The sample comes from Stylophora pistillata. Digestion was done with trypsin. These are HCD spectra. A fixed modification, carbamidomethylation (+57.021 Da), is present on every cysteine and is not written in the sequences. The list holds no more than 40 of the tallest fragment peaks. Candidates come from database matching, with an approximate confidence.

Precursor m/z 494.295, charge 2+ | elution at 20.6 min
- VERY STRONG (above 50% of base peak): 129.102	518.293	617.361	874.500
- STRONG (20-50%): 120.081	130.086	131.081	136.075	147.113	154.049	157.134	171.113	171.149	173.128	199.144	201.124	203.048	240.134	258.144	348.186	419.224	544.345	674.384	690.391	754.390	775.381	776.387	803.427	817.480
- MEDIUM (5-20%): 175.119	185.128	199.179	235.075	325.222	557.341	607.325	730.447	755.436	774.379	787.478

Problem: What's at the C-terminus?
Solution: K = lysine.

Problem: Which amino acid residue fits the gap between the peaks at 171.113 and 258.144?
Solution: The distance between the peaks is 87.031, which fits the residue mass of serine (S), 87.032.

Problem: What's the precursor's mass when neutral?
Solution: The expression (m/z − 1.00728) × 2 evaluates to 986.575 Da.

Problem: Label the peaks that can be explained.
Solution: 129.102 -> y1-H2O+; 130.086 -> y1-NH3+; 147.113 -> y1+; 171.113 -> b2+; 171.149 -> int(VV-CO); 173.128 -> int(SI-CO); 199.144 -> int(VV); 201.124 -> int(SI); 240.134 -> b3-H2O+; 258.144 -> b3+; 348.186 -> y3+; 419.224 -> y4+; 518.293 -> y5+; 617.361 -> y6+; 730.447 -> y7+; 817.480 -> y8+; 874.500 -> y9+

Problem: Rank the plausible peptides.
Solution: LGSIVVASNK
Confidence: confident, 99%
Alternative assignments: none

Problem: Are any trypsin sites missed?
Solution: No, none.

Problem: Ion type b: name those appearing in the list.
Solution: b2 and b3.

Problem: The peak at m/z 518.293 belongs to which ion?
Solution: m/z 518.293: y5+, the last 5 residues (VASNK), charge 1+.

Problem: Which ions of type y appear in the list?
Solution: y1, y3, y4, y5, y6, y7, y8 and y9.